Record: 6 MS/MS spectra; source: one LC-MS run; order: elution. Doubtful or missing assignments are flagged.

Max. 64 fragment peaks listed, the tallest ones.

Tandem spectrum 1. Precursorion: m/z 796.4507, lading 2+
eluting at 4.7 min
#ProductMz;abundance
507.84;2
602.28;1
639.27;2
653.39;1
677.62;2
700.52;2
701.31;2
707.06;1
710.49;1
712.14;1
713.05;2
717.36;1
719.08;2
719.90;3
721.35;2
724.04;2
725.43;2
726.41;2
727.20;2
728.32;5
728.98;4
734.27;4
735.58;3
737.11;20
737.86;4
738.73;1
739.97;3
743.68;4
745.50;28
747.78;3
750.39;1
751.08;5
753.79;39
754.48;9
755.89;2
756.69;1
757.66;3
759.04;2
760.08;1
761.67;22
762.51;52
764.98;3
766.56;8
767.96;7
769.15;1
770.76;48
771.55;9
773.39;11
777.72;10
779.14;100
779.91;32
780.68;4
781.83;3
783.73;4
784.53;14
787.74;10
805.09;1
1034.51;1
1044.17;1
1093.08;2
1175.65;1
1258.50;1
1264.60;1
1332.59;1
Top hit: no peptide assigned

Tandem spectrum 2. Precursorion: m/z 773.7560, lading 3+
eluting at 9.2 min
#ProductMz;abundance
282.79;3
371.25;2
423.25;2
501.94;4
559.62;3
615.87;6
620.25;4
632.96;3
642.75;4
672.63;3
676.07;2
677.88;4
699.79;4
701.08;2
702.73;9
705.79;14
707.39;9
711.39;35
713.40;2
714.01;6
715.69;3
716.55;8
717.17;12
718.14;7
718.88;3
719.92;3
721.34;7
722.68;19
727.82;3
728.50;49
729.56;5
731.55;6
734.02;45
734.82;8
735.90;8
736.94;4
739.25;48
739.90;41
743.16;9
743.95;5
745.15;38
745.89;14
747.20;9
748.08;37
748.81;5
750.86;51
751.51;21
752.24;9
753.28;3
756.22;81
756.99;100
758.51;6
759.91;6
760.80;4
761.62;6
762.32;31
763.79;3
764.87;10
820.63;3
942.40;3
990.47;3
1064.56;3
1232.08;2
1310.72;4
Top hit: no confident match

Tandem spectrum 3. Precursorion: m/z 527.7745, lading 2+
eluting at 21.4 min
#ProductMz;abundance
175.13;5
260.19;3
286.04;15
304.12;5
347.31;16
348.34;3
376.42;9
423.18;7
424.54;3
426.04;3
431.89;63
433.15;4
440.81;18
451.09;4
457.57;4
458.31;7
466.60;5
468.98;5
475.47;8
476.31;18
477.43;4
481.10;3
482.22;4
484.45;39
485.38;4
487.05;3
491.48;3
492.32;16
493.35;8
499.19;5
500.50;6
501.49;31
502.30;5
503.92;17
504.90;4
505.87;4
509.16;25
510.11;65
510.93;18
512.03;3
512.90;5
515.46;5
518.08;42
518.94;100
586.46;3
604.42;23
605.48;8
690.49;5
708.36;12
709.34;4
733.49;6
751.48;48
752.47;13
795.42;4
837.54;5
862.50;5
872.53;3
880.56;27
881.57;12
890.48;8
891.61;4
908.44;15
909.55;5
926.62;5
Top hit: SSEFKESLK [very strong, 99%]
Elemental formula: C46H75N11O17; Calculated monoisotopic mass: 1053.5342 Da; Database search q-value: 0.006; Organism: Butyrivibrio fibrisolvens
What each peak is:
175.13: b2
260.19: y2
286.04: b3-H2O
304.12: b3
347.31: y3
376.42: y6^2
423.18: a4
431.89: y7-H2O^2
433.15: b4-H2O
440.81: y7^2
458.31: y4-H2O
475.47: y8-H2O^2
476.31: y4
477.43: y4 13C
484.45: y8^2
518.94: prec-H2O^2
586.46: y5-H2O
604.42: y5
605.48: y5 13C
708.36: b6
709.34: b6 13C
733.49: y6-H2O
751.48: y6
752.47: y6 13C
795.42: b7
862.50: y7-H2O
880.56: y7
881.57: y7 13C
890.48: b8-H2O
891.61: b8-H2O 13C
908.44: b8
909.55: b8 13C

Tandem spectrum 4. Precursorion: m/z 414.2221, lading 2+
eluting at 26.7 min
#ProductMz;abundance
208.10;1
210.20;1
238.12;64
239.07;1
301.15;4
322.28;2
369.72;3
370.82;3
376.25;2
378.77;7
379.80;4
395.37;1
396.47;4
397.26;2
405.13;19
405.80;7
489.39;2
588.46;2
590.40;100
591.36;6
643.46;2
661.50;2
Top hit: no peptide assigned

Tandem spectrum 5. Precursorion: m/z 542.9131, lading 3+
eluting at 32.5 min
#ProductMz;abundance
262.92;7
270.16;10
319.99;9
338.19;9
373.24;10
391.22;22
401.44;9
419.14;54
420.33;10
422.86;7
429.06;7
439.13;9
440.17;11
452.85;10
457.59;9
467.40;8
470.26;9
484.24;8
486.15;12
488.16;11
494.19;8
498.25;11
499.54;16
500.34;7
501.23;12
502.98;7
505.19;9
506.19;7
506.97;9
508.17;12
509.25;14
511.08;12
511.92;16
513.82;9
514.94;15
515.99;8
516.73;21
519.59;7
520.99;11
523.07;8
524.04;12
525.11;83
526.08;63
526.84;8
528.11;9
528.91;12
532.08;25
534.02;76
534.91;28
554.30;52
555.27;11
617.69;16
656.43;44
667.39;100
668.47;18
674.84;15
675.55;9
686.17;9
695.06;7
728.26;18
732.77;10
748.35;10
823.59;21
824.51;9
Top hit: no reliable match

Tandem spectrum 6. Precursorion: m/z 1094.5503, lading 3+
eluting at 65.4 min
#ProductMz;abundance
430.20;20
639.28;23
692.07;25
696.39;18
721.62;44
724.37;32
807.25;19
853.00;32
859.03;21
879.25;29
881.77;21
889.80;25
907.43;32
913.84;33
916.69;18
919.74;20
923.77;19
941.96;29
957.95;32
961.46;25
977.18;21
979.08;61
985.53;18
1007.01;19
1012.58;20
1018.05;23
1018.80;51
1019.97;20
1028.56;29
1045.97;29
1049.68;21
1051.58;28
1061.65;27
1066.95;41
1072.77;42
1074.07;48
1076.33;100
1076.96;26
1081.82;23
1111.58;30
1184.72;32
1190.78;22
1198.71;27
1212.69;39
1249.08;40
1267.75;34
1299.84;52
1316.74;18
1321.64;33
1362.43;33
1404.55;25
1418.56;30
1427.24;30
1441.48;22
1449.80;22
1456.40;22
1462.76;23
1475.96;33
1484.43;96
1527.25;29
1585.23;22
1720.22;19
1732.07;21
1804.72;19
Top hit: AFEVKPDNAIIATYAGTGYSVQAQNIEDPAK [strong, 90%]
Elemental formula: C146H225N37O49; Calculated monoisotopic mass: 3280.6252 Da; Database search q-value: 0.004; Organism: Xylanibacter ruminicola
What each peak is:
430.20: y4
881.77: b17^2
979.08: y28^3
985.53: y9
1007.01: y19^2
1076.33: b21-H2O^2
1184.72: b23^2
1198.71: b11
1212.69: y11
1249.08: b24^2
1299.84: y12
1362.43: b26^2
1418.56: y27^2
1462.76: y13
1484.43: b28^2

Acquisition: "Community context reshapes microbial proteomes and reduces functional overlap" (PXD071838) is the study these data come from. Seven gut bacterial species were grown in YCFA medium with wheat straw fiber or fructose as single cultures, pairwise cultures and four-member consortia to test how community partners reshape each species' proteome. Cell pellets and culture supernatants were profiled by GeLC-MS/MS or fractionated shotgun proteomics. enzyme=trypsin. These are CID spectra. The fragment scans are low resolution (about ±0.5 m/z).